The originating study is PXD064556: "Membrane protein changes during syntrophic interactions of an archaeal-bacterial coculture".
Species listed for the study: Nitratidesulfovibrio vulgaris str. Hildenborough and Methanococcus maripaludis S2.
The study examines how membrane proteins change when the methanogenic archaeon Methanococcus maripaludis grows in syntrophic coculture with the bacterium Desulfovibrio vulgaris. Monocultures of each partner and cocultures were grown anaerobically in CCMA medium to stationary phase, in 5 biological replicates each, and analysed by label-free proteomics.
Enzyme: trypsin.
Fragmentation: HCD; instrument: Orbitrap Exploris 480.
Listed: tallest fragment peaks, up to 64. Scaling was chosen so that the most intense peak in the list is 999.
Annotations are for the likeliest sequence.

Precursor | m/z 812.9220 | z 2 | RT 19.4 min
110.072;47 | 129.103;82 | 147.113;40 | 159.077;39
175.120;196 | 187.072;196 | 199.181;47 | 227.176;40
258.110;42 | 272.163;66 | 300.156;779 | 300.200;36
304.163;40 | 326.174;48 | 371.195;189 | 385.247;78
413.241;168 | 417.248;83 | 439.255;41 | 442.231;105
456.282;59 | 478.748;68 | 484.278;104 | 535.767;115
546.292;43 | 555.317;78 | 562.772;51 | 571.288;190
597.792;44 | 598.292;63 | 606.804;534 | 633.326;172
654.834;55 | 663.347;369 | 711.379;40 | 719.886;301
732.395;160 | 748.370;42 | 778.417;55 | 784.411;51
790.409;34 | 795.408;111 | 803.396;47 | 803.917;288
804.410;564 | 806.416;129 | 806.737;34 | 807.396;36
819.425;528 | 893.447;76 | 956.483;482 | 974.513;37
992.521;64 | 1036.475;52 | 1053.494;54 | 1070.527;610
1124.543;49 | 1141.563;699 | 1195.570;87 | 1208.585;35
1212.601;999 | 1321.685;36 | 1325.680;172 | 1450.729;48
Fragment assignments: 175.120 (y1+), 304.163 (y2+), 417.248 (y3+), 546.292 (y4+), 633.326 (y5+), 732.395 (y6+), 819.425 (y7+), 956.483 (y8+), 478.748 (y8++), 1070.527 (y9+), 535.767 (y9++), 1141.563 (y10+), 571.288 (y10++), 1212.601 (y11+), 606.804 (y11++), 1325.680 (y12+), 663.347 (y12++), 719.886 (y13++), 784.411 (y14++), 187.072 (b2+), 300.156 (b3+), 413.241 (b4+), 484.278 (b5+), 555.317 (b6+), 806.416 (b8+), 893.447 (b9+), 992.521 (b10+), 1208.585 (b12+), 1321.685 (b13+), 1450.729 (b14+), 1053.494 (y9-NH3+), 1124.543 (y10-NH3+), 562.772 (y10-NH3++), 1195.570 (y11-NH3+), 598.292 (y11-NH3++), 654.834 (y12-NH3++), 711.379 (y13-NH3++), 974.513 (b10-H2O+), 159.077 (a2+), 272.163 (a3+), 385.247 (a4+), 456.282 (a5+), 803.917 (p-H2O++), 804.410 (p-NH3++), 199.181 (internal LI-CO), 227.176 (internal LI), 110.072 (H immonium)
Candidates, best first:
1. GELIAANHSVSEIER [0.99]
Molecular formula: C68H113N21O25
Calculated monoisotopic mass: 1623.8216 Da
Precursor mass error: +4.8 ppm
Intensity explained: 90%
Backbone bonds with an ion: 14 of 14
Residues the ladder does not order: none